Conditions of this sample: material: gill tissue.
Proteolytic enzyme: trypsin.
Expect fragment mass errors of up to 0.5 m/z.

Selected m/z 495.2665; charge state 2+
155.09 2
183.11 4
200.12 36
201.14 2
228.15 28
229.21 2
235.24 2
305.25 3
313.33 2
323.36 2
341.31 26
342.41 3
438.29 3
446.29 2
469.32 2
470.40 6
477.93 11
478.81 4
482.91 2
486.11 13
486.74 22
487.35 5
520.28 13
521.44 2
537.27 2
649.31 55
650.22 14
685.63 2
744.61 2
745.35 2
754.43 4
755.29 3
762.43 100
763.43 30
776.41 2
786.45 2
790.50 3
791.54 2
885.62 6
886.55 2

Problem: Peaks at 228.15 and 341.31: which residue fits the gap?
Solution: Taking the difference yields 113.16, in agreement with leucine or isoleucine (L/I), residue mass 113.08.

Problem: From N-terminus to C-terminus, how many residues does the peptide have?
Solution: A total of 9 residues.

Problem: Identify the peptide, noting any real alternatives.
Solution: NLLENTTGK, probability 99%

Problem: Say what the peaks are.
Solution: {"y7": 762.43, "y6": 649.31, "a2": 200.12, "y7+i": 763.43, "b2": 228.15, "b3": 341.31, "y6+i": 650.22, "p-18(2+)": 486.11, "y5": 520.28, "b4": 470.40, "y8(2+)": 438.29, "y3": 305.25, "y5+i": 521.44, "y7-17": 745.35, "b3-18": 323.36, "a3": 313.33, "b7": 786.45}

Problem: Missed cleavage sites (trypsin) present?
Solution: No site was missed.

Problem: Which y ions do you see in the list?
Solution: y3, y5, y6, y7 and y8.